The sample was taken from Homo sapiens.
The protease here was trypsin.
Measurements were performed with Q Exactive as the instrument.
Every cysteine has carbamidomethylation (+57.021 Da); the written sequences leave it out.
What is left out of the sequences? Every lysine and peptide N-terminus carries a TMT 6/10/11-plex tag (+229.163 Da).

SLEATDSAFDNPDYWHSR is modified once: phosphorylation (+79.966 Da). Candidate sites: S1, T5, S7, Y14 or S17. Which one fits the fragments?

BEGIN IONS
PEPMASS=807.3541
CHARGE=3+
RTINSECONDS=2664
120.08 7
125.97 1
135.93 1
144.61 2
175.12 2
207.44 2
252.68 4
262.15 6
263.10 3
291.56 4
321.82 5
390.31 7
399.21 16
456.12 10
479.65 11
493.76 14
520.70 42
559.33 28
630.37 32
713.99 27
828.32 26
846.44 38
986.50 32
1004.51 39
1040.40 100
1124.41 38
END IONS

The fragment evidence, y2 at 262.15 and y3 at 399.21, agrees with Y14 but not with S17. The evidence from y7^2+ at 520.70, b8 at 1004.51 and y7 at 1040.40 fits Y14 and not S7. Supporting ion data: y7^2+ at 520.70, b8 at 1004.51 and y7 at 1040.40. Fit: Y14, not T5. It sits on Y14: SLEATDSAFDNPDY[+79.9663]WHSR.

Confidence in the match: 0.98
Assigned peaks: Imm-F = 120.08 | y1 = 175.12 | y2 = 262.15 | internal FD = 263.10 | y3 = 399.21 | internal PDY[+79.9663] = 456.12 | y7^2+ = 520.70 | b3 = 559.33 | b4 = 630.37 | y5 = 828.32 | b6 = 846.44 | b8-18 = 986.50 | b8 = 1004.51 | y7 = 1040.40